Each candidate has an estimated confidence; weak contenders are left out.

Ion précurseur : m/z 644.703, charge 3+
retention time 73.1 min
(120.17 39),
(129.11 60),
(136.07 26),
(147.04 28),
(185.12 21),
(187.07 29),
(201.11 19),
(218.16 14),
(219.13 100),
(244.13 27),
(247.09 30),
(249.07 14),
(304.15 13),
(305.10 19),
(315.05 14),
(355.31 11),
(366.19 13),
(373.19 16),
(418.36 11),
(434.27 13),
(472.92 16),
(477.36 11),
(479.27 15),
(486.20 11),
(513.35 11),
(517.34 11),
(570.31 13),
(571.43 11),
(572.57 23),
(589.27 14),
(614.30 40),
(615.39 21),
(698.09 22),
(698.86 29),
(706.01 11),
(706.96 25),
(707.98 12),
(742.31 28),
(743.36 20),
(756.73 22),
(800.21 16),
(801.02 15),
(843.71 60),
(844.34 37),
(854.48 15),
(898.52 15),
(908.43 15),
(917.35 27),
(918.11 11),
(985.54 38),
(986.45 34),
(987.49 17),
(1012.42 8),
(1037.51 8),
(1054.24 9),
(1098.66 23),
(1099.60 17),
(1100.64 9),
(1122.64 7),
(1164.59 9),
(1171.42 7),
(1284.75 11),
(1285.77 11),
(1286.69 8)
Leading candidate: VFSSVQWLSGVKPVLSAK (very high)
Mods: none | Chemical formula: C91H146N22O24 | Cleavages seen: 14 of 17 | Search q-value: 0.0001 | Residues whose order the peaks leave open: V1-F2, G10-V11, V14-L15
Labelled peaks: 120.17: imm F | 129.11: y1-H2O | 147.04: y1 | 218.16: y2 | 219.13: a2 | 247.09: b2 | 305.10: y3 | 517.34: y5 | 614.30: y6 | 615.39: y6 13C | 706.96: y13^2+ | 742.31: y7 | 756.73: y14^2+ | 800.21: y15^2+ | 843.71: y16^2+ | 898.52: y9 | 985.54: y10 | 1098.66: y11 | 1099.60: y11 13C | 1284.75: y12

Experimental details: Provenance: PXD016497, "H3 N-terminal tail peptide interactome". Taxon: Xenopus laevis. Experimental condition: material: egg extract; extract: biotinylated H3.3 N-terminal tail peptide pull-down, streptavidin beads. The peptides result from digestion with trypsin. Mass spectrometer Orbitrap Fusion, fragmentation HCD. Low-resolution MS/MS; allow 0.5 m/z on fragment masses.